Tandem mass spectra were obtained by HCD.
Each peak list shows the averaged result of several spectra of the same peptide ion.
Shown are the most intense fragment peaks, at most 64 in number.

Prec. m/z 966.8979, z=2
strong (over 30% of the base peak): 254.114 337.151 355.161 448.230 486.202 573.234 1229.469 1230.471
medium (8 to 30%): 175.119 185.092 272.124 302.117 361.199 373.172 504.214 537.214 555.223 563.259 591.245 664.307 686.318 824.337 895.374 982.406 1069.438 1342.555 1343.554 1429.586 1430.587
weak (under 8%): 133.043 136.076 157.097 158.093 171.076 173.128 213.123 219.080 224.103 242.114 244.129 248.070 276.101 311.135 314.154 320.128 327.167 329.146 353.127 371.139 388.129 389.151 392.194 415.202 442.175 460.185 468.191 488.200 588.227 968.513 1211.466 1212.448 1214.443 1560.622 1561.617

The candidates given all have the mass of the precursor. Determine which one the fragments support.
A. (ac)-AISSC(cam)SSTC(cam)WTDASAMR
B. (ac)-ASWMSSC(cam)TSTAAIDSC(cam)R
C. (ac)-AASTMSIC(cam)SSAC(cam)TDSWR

The answer is C, (ac)-AASTMSIC(cam)SSAC(cam)TDSWR.

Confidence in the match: 99%
Peaks accounted for:
133.043  Imm-C(cam)
157.097  a2
158.093  y1-NH3
175.119  y1
185.092  b2
219.080  int MS
244.129  a3
248.070  int C(cam)S
254.114  b3-H2O
272.124  b3
302.117  int STM-H2O
320.128  int STM
355.161  b4-H2O
361.199  y2
371.139  int DSW-H2O
373.172  b4
389.151  int DSW
448.230  y3
486.202  b5-H2O
504.214  b5
563.259  y4
573.234  b6-H2O
591.245  b6
664.307  y5
686.318  b7-H2O
824.337  y6
895.374  y7
982.406  y8
1069.438  y9
1211.466  y10-H2O
1212.448  y10-NH3
1229.469  y10
1230.471  y10 isotope
1342.555  y11
1343.554  y11 isotope
1429.586  y12
1430.587  y12 isotope
1560.622  y13
1561.617  y13 isotope